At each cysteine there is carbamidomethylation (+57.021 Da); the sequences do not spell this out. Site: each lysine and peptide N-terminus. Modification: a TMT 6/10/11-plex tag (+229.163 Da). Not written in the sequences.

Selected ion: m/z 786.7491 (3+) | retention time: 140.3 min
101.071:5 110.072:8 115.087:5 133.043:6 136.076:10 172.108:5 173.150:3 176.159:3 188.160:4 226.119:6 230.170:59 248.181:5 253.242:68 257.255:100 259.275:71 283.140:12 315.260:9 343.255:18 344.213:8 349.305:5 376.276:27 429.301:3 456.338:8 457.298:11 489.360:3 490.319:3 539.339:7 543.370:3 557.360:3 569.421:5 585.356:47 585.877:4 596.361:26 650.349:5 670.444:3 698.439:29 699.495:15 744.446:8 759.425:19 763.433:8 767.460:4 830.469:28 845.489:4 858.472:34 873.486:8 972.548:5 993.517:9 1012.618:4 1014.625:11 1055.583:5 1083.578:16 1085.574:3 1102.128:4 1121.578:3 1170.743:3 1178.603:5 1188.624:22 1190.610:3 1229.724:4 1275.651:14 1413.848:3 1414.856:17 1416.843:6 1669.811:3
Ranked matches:
1. NLQLCPQPGQYAYGYK (near certain)
Calculated monoisotopic mass: 2357.2244 Da; Share of listed intensity explained: 45%; Protein: Vitelline membrane outer layer 1-like protein (MGAL_10B064031, A0A8B6E1P9); Position in protein: 40-55; Organism: Mytilus galloprovincialis; Precursor neutral mass: 2357.225 Da
Assignments: 376.276 (y1+), 539.339 (y2+), 596.361 (y3+), 759.425 (y4+), 830.469 (y5+), 993.517 (y6+), 1121.578 (y7+), 1178.603 (y8+), 1275.651 (y9+), 344.213 (b1+), 457.298 (b2+), 585.356 (b3+), 698.439 (b4+), 858.472 (b5+), 1083.578 (b7+), 429.301 (a2+), 557.360 (a3+), 670.444 (a4+), 1055.583 (a7+), 283.140 (internal-QPG), 101.071 (imm(Q)), 133.043 (imm(C(cam))), 136.076 (imm(Y)), 230.170 (intact tag)
Apparently also in the isolation window: ILSSNEPLLK (2+), giving 456.338 (b2+), 489.360 (y2+), 543.370 (b3+), 699.495 (y4+), 744.446 (b5+), 873.486 (b6+), 1229.724 (y9+)

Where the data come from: This one is from Mytilus galloprovincialis. Proteolysis: trypsin. Note that the instrument was LTQ Orbitrap Elite.